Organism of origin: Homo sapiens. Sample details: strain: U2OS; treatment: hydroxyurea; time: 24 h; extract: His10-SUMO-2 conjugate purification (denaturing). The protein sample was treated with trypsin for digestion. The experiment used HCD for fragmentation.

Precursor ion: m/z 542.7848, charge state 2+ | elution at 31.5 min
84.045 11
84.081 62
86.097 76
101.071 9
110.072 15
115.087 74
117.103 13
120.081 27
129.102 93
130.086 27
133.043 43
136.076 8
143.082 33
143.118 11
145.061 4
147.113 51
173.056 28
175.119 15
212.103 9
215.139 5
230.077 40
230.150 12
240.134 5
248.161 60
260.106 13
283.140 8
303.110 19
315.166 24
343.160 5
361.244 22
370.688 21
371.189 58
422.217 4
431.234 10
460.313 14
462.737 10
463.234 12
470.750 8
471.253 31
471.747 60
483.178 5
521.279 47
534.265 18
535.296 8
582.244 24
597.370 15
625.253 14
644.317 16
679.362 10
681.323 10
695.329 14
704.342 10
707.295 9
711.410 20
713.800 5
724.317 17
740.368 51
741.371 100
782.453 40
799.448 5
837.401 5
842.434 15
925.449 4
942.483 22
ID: [Carbamyl]-VC[Carbamidomethyl]ANHVITK
Certainty: 99%
Elemental formula: C45H77N15O14S
Calculated mass: 1083.5495 Da
Matched intensity: 56%
Bond coverage: 8 of 8
Protein match: E3 SUMO-protein ligase RanBP2 (RANBP2, P49792)
Location: 2981-2989
Neutral mass: 1083.555 Da
Stretches of unproven order: none
Peak identities: [(84.081, "immonium K-NH3"), (86.097, "immonium L/I"), (110.072, "immonium H"), (115.087, "a1"), (129.102, "y1-H2O"), (130.086, "y1-NH3"), (133.043, "immonium C(cam)"), (143.082, "b1"), (147.113, "y1"), (215.139, "int IT"), (230.150, "y2-H2O"), (248.161, "y2"), (303.110, "b2"), (361.244, "y3"), (422.217, "int ANHV"), (460.313, "y4"), (462.737, "y8-H2O++"), (463.234, "y8-NH3++"), (471.747, "y8++"), (483.178, "int C[Carbamidomethyl]ANH"), (534.265, "prec-NH3++"), (597.370, "y5"), (625.253, "b5"), (707.295, "b6-NH3"), (711.410, "y6"), (724.317, "b6"), (782.453, "y7"), (837.401, "b7"), (925.449, "y8-NH3"), (942.483, "y8")]